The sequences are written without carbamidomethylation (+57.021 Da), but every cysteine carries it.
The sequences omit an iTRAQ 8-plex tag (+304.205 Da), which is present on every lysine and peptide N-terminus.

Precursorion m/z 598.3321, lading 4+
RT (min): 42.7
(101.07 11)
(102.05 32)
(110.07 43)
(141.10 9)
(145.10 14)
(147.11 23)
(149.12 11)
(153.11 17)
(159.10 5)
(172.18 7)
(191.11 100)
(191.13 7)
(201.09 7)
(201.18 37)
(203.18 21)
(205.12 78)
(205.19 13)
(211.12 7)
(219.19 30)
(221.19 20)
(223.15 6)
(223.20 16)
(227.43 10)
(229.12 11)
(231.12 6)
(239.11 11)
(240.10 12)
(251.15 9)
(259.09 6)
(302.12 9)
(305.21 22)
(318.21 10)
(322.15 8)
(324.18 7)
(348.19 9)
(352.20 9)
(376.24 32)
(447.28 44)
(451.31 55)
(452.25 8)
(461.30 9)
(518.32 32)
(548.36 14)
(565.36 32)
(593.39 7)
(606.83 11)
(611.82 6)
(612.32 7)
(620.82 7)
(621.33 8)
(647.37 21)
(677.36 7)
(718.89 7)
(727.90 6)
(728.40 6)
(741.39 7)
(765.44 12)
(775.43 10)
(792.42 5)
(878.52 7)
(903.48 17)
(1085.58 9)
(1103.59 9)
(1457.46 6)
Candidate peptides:
* AAAEQQVTHLTEELNK - 0.99
Modifications: only the fixed ones; Formula: C89[13C]14H172N28[15N]2O34; Explained intensity: 40%; Source protein: Early endosome antigen 1 (EEA1, A0A452FJ03); Position in protein: 228-243; Taxon: Capra hircus; Precursor neutral mass: 2389.299 Da; Order not fixed by the main ion series: V7-T8, E13-L14
Explained peaks:
451.31 → y1 +K
565.36 → y2 +N
376.24 → b1 +A
447.28 → b2 +A
518.32 → b3 +A
647.37 → b4 +E
775.43 → b5 +Q
903.48 → b6 +Q
1103.59 → b8 +VT
620.82 → b9^2+ +H
677.36 → b10^2+ +L
727.90 → b11^2+ +T
792.42 → b12^2+ +E
1085.58 → b8-18
611.82 → b9-18^2+
612.32 → b9-17^2+
718.89 → b11-18^2+
101.07 → Q immonium
102.05 → E immonium
110.07 → H immonium
305.21 → intact tag
621.33 → b9^2+ iso1

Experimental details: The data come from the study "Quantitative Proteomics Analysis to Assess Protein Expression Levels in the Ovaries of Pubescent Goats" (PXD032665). The sample originates from Capra hircus. The sample: strain: Anhui white goat; material: ovary; itraq mix: prepubertal and pubertal ovaries. Peptides were produced with trypsin as the protease. The measurements were made on Q Exactive HF.